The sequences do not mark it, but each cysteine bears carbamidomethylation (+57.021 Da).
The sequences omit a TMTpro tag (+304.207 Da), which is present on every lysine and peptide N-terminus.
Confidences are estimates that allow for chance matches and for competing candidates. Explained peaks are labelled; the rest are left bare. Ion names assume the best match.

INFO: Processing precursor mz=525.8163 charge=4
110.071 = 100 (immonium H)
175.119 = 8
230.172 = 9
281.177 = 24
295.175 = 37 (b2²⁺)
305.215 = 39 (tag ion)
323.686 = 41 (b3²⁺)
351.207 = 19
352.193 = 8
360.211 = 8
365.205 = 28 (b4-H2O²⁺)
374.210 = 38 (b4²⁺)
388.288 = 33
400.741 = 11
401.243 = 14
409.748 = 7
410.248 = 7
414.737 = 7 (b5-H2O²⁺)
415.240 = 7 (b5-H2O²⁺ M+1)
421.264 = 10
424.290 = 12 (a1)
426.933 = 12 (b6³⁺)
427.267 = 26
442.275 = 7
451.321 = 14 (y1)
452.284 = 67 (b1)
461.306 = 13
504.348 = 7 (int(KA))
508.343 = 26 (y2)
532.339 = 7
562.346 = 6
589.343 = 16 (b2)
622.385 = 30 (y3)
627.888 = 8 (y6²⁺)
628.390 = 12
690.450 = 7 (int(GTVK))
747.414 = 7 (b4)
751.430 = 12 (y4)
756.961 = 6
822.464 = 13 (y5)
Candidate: FHGTVKAENGK
ID confidence: very strong, 99%
Runners-up: nothing close
Share of listed intensity explained: 69%; Bond coverage: 10 of 10; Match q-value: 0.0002; Stretches of unproven order: none

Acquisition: Sample source (organism): Homo sapiens. Enzyme: trypsin. Note that fragmentation was by HCD.